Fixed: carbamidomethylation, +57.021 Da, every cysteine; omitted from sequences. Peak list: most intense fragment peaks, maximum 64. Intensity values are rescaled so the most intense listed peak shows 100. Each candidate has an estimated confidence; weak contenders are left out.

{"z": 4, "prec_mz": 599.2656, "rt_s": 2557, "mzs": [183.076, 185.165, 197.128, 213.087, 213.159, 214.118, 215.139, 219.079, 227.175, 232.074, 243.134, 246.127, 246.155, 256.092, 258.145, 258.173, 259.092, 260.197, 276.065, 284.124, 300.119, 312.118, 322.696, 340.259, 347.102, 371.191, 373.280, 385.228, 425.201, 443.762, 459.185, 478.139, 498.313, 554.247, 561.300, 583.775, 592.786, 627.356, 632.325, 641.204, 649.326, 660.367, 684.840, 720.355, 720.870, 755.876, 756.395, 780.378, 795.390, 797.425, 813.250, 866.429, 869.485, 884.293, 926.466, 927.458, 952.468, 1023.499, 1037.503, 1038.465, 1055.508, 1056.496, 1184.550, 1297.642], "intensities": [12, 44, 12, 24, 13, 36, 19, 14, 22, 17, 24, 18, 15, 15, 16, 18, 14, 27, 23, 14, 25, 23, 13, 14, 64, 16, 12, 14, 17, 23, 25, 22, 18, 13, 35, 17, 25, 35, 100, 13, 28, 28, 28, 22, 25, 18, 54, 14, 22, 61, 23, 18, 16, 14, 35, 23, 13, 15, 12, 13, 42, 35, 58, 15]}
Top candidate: ACDMYDGAAAALEEEHVREEK (high)
Modifications: only the fixed ones
Monoisotopic mass: 2393.0264 Da
Precursor error: +2.9 ppm
Intensity explained: 40%
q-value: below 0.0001
From protein: Flagellar attachment zone protein 1 conserved domain-containing protein (LMXM_21_1240, E9AVA8)
Taxon: Leishmania mexicana
Observed mass: 2393.033 Da
Assigned peaks:
y4 561.300
y5 660.367
y6 797.425
y7 926.466
y8 1055.508
y9 1184.550
y9^2 592.786
y10 1297.642
y10^2 649.326
y11^2 684.840
y12^2 720.355
y13^2 755.876
b2 232.074
b3 347.102
b4 478.139
b5 641.204
b7 813.250
b8 884.293
y2-H2O 258.145
y8-H2O 1037.503
y9-H2O^2 583.775
internal AAA 214.118

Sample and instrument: The origin of the sample is Leishmania mexicana MHOM/GT/2001/U1103. Conditions of this sample: strain: MHOM/GT/2001/U1103 Cas9 T7; material: flagellar skeletons (axonemes) of promastigotes; genotype: parental (Cas9 T7); extract: detergent- and salt-insoluble flagellar skeleton fraction. The peptides result from digestion with trypsin. The peptide ions were fragmented by HCD; the mass spectrometer was Q Exactive.